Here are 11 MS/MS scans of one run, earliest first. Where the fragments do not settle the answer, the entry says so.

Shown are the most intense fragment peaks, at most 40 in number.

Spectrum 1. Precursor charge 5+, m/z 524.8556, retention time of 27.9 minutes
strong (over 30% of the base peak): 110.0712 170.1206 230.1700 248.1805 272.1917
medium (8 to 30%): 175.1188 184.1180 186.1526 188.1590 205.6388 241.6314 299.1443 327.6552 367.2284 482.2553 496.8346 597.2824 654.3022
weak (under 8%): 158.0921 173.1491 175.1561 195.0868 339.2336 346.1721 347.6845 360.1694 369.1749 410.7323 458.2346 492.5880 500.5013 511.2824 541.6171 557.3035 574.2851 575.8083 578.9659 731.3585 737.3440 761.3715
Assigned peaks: -
Potential peptides: not identified
Precursor neutral mass: 2619.242 Da

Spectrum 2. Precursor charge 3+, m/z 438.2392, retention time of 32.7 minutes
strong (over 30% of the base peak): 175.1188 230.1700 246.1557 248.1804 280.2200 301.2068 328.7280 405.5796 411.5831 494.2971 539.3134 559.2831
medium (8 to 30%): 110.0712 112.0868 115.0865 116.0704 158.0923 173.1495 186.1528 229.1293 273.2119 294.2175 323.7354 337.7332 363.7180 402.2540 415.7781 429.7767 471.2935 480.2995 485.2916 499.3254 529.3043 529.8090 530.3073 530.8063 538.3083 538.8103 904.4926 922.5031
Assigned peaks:
175.1188  y(1)
246.1557  y(2)
559.2831  y(5)
294.2175  b(1)(2+)
158.0923  y(1)-17
229.1293  y(2)-17
328.7280  b(2)-98(2+)
485.2916  b(5)-98(2+)
405.5796  parent-98(3+)
112.0868  imm. R-17
230.1700  intact tag
Potential peptides:
#1 [+229.1629]-K[+229.1629]S[+79.9663]PSEAR: confident
Bonds covered: 4 of 6 | From protein: Microtubule-associated protein 1B (MAP1B, P46821) | Precursor neutral mass: 1311.696 Da

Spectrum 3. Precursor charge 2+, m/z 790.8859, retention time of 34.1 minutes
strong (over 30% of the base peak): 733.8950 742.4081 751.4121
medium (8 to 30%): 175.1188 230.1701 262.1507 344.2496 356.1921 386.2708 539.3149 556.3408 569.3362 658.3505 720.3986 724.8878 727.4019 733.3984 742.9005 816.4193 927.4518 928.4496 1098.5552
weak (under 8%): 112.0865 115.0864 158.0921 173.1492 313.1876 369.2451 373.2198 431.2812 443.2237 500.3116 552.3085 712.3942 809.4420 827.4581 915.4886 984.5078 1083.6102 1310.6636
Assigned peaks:
175.1188  y(1)
556.3408  y(4)
742.4081  y(6)
658.3505  b(4)
158.0921  y(1)-17
539.3149  y(4)-17
927.4518  b(7)-98
112.0865  imm. R-17
230.1701  intact tag
Potential peptides:
#1 [+229.1629]-ALDET[+79.9663]DAPRQR: doubtful
Precursor neutral mass: 1579.757 Da

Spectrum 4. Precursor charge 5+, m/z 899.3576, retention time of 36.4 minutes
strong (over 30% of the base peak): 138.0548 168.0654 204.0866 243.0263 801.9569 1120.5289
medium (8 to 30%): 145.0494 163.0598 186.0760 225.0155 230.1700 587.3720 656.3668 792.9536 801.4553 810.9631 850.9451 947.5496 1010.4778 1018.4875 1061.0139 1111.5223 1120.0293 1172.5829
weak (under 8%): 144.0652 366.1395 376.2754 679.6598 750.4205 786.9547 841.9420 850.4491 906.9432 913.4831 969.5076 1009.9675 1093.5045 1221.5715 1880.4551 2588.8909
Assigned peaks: -
Potential peptides: no confident match
Precursor neutral mass: 4491.752 Da

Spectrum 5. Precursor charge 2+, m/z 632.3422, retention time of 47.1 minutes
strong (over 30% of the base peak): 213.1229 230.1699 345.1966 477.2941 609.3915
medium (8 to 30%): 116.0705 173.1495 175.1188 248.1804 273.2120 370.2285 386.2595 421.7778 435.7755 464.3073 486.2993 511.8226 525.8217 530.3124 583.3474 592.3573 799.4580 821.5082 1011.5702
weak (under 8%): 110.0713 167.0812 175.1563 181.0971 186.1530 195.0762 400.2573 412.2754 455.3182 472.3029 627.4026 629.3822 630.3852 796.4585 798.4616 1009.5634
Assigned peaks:
116.0705  y(1)
213.1229  y(2)
345.1966  b(1)
435.7755  b(4)(2+)
821.5082  y(6)-98
477.2941  b(5)-98(2+)
525.8217  b(6)-98(2+)
583.3474  parent-98(2+)
230.1699  intact tag
Potential peptides:
#1 [+229.1629]-DPK[+229.1629]AT[+79.9663]PP: leaning
Precursor neutral mass: 1262.670 Da

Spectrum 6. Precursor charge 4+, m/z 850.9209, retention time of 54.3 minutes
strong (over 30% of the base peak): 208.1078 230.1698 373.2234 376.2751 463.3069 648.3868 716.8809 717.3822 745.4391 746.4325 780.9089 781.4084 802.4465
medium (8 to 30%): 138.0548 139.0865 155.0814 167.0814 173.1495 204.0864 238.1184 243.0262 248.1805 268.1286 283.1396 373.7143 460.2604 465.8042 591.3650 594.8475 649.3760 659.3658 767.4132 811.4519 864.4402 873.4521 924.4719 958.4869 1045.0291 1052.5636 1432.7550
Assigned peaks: -
Potential peptides: no confident match
Precursor neutral mass: 3399.654 Da

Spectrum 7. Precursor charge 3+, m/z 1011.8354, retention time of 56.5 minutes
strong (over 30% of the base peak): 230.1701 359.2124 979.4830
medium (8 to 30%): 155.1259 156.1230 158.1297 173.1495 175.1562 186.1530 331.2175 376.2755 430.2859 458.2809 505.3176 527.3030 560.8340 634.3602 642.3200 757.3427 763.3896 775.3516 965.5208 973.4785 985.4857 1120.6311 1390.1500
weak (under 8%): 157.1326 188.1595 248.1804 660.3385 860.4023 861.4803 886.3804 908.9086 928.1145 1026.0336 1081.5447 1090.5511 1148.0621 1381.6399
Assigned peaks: -
Potential peptides: no peptide assigned
Precursor neutral mass: 3032.484 Da

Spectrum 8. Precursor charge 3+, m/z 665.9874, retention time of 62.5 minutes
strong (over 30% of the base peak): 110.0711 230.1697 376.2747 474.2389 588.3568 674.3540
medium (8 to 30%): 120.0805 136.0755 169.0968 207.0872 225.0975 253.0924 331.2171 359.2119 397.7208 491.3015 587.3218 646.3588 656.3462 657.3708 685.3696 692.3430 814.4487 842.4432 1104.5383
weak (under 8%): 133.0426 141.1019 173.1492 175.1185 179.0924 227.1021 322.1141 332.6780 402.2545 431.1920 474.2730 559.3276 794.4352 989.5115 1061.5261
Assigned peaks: -
Potential peptides: no peptide assigned
Precursor neutral mass: 1994.940 Da

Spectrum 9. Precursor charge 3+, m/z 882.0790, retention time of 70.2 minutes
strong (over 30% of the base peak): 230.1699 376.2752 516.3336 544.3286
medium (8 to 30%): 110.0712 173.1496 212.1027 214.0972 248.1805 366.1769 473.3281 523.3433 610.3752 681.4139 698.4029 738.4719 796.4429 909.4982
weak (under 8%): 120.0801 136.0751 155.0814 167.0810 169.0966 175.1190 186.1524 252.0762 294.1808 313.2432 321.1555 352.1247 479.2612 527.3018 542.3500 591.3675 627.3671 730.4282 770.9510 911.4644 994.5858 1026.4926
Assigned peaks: -
Potential peptides: not identified
Precursor neutral mass: 2643.215 Da

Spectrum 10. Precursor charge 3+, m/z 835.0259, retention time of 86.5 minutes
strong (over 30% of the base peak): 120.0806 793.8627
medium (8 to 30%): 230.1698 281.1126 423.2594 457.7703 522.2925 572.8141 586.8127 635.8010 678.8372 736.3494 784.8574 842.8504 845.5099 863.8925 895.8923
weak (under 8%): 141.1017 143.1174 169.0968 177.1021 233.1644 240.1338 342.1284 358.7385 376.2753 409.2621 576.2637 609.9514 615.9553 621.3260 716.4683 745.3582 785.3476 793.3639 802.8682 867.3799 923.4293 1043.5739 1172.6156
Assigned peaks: -
Potential peptides: no reliable match
Precursor neutral mass: 2502.056 Da

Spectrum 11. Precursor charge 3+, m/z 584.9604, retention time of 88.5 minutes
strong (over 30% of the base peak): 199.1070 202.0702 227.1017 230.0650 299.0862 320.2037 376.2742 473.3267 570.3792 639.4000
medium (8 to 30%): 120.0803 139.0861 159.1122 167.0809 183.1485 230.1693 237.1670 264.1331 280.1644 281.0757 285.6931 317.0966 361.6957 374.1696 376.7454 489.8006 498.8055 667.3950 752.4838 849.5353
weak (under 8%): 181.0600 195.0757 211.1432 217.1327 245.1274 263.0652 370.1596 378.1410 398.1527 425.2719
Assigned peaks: -
Potential peptides: not identified
Precursor neutral mass: 1751.859 Da

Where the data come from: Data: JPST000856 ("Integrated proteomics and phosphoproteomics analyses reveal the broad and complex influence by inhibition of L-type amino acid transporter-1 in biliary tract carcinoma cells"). The sample originates from Homo sapiens. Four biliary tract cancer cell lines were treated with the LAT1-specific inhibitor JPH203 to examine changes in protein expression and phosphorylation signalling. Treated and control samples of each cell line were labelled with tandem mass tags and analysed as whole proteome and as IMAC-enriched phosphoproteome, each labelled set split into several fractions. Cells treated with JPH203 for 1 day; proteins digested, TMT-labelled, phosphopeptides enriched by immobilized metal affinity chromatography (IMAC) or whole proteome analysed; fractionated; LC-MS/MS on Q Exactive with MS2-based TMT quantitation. The sample was digested using trypsin. The instrument was Q Exactive.